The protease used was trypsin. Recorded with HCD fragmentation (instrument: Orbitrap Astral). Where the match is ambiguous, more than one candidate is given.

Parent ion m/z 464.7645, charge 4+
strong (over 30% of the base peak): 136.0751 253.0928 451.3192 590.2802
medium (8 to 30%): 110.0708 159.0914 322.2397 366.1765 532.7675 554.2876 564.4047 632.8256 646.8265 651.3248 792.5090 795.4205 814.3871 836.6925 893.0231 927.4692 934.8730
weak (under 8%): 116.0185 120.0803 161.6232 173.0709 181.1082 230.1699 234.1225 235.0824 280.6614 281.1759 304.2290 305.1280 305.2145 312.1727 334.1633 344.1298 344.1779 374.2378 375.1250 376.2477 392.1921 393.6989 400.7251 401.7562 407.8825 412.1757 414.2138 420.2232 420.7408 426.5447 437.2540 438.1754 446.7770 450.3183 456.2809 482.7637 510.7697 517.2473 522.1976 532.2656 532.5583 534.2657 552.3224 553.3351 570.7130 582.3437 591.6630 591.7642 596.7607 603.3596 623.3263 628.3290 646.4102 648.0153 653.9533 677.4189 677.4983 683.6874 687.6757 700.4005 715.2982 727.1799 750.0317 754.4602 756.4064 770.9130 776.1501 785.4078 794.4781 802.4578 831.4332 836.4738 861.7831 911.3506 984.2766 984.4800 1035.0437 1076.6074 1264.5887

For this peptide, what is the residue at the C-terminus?
Lysine (K)

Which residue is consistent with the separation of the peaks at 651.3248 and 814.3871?
The peaks are 163.0623 apart, matching tyrosine (Y) with residue mass 163.0633.

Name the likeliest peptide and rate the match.
  (tmtpro)-C(cam)WYIHDLLK(tmtpro) | almost certain, 99%

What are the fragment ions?
110.0708: imm H
136.0751: imm Y
159.0914: imm W
253.0928: int(HD)
305.2145: intact tag
366.1765: int(IHD)
414.2138: int(YIH)
437.2540: a1
451.3192: y1
456.2809: y5-H2O^2+
532.7675: b5^2+
564.4047: y2
590.2802: b6^2+
603.3596: y7^2+
623.3263: a2
646.8265: b7^2+
651.3248: b2
792.5090: y4
814.3871: b3
927.4692: b4

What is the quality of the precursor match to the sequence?
m/z (calc) = 464.7651; error = -1.2 ppm.